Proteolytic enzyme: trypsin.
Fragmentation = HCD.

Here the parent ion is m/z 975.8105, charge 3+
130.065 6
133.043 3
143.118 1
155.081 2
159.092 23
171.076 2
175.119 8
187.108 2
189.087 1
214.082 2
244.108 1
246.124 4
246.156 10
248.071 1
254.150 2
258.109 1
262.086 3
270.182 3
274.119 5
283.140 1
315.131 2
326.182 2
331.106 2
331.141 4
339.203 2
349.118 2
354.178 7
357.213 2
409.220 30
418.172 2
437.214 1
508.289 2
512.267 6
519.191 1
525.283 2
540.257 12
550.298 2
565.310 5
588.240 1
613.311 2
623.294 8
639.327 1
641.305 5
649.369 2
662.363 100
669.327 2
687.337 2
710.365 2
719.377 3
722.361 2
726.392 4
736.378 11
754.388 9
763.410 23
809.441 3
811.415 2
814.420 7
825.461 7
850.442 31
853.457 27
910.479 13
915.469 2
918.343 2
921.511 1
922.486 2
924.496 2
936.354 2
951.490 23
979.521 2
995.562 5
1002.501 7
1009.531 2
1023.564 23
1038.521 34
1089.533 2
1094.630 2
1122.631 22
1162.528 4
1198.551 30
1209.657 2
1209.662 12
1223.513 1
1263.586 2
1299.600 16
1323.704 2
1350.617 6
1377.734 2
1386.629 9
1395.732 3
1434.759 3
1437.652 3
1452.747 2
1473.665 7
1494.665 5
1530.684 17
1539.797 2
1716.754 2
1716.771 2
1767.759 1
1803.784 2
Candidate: KN[-17.0265]GAWTLVGIVSWGSSTC[+57.0215]STSTPGVYAR, moderate
Observed mass: 2924.410 Da
Assigned peaks: 133.04 imm. C(cam), 155.08 internal PG, 159.09 imm. W, 171.08 internal ST-H2O, 175.12 y1, 187.11 internal VS, 189.09 internal ST, 244.11 internal WG, 246.12 internal SW-CO, 246.16 y2, 248.07 internal C[+57.0215]S, 254.15 internal PGV, 262.09 internal TC[+57.0215], 270.18 internal LVG, 274.12 internal SW, 283.14 b3, 326.18 a4, 331.11 internal STC[+57.0215]-H2O, 331.14 internal SWG, 349.12 internal STC[+57.0215], 354.18 b4, 357.21 internal GIVS, 409.22 y3, 418.17 internal SWGS, 508.29 y4, 540.26 b5, 565.31 y5, 613.31 a6, 623.29 b6-H2O, 641.31 b6, 662.36 y6, 726.39 a7, 736.38 b7-H2O, 754.39 b7, 763.41 y7, 825.46 a8, 850.44 y8, 853.46 b8, 910.48 b9, 951.49 y9, 995.56 a10, 1023.56 b10, 1038.52 y10, 1094.63 a11, 1122.63 b11, 1198.55 y11, 1209.66 b12, 1299.60 y12, 1377.73 b13-H2O, 1386.63 y13, 1395.73 b13, 1434.76 b14-H2O, 1473.67 y14, 1530.68 y15, 1539.80 b15, 1716.77 y16, 1803.78 y17